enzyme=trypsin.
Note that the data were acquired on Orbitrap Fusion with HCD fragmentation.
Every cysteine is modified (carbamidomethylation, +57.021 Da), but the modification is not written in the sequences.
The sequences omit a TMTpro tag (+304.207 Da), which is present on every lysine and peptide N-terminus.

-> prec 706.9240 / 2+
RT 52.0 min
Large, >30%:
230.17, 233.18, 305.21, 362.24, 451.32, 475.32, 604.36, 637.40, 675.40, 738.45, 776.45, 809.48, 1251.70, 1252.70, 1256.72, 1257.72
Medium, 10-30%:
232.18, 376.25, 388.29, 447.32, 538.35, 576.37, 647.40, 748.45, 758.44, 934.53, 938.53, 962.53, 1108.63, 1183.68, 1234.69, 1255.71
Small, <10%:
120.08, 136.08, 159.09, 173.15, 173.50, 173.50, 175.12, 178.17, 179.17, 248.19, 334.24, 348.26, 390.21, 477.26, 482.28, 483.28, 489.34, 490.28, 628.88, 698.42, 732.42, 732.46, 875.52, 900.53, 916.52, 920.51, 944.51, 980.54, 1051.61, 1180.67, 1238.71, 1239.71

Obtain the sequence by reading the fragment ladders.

The precursor sits at m/z 706.9240 with charge 2+, so the neutral mass is 1411.833 Da.

Reading the y ions from the C-terminus, with water plus a proton (19.018) as the start:
y1 451.32: +432.30 = K(+304.21)
y2 637.40: +186.08 = W
y3 738.45: +101.05 = T
y4 809.48: +71.03 = A
y5 938.53: +129.05 = E
y6 1051.61: +113.08 = L/I
Step from the final y ion to the whole peptide (MH+): 361.23 = G with the terminal +304.21

Reading the b ions from the N-terminus, with a proton (1.007) as the start:
b1 362.24: +361.23 = G with the terminal +304.21
b2 475.32: +113.08 = L/I
b3 604.36: +129.04 = E
b4 675.40: +71.04 = A
b5 776.45: +101.05 = T
b6 962.53: +186.08 = W
Interval from the last b ion to the full peptide (MH+ less H2O): 432.30 = K(+304.21)

Assigned peptide GLEATWK, theoretical mass 1411.832 Da. The masses do not tell L from I, so that choice is not read from the ladders.

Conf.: 99%
Peak annotations: {"159.09": "imm W", "305.21": "cleaved tag", "334.24": "a1", "362.24": "b1", "447.32": "a2", "451.32": "y1", "475.32": "b2", "576.37": "a3", "604.36": "b3", "637.40": "y2", "647.40": "a4", "675.40": "b4", "738.45": "y3", "748.45": "a5", "758.44": "b5-H2O", "776.45": "b5", "809.48": "y4", "920.51": "y5-H2O", "934.53": "a6", "938.53": "y5", "944.51": "b6-H2O", "962.53": "b6", "1051.61": "y6"}